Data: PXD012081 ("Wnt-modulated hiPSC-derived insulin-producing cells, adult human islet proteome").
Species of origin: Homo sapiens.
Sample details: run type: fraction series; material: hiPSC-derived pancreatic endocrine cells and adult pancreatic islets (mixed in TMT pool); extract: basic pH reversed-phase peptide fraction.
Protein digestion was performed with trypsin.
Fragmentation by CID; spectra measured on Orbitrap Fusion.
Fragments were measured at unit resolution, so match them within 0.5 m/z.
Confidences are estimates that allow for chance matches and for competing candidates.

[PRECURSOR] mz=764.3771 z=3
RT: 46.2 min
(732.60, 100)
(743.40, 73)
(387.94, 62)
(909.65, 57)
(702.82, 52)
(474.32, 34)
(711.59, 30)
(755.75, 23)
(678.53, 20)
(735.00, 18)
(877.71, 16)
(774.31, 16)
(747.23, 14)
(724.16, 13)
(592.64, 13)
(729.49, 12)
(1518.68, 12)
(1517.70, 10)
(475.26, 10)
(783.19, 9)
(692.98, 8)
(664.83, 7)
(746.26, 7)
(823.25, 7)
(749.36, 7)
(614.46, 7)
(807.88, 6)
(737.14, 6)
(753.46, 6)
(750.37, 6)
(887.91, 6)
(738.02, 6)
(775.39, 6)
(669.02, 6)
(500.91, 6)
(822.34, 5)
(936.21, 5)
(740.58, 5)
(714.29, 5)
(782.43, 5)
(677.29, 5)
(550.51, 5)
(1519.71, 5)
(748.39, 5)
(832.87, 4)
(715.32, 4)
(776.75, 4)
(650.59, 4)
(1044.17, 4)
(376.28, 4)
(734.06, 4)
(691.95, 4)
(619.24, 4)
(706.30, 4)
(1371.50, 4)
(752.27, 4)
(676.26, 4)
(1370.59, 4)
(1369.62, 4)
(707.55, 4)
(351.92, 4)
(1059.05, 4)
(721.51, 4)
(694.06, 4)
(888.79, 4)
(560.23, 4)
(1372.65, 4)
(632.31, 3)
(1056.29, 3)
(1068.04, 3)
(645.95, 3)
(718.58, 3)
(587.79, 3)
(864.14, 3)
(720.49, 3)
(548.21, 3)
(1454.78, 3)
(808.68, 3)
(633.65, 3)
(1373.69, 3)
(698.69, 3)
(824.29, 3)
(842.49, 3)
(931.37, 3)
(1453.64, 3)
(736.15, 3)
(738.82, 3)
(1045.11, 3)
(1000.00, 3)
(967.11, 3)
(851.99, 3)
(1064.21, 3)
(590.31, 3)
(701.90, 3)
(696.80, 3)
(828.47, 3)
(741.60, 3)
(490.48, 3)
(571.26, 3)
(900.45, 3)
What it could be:
#1 [+229.1629]-RAMADPEVQQIM[+15.9949]SDPAMR (99%)
Mods: a TMT 6/10/11-plex tag on the N-terminus and oxidation on M12
Molecular formula: C91[13C]4H160N27[15N]O31S3
Monoisotopic mass: 2290.1071 Da
Share of listed intensity explained: 27%
Protein match: Stress-induced-phosphoprotein 1 (STIP1, P31948)
Position in protein: 488-505
Residues the ladder does not order: R1-D5, P6-Q10, S13-D14, P15-R18
Peak annotations:
y4: 474.32
y6: 676.26
y7: 823.25
y13: 1517.70
b5: 774.31
b5++: 387.94
b10++: 678.53
b11++: 735.00
b14++: 909.65
y4 13C: 475.26
b5 13C: 775.39
y7 13C: 824.29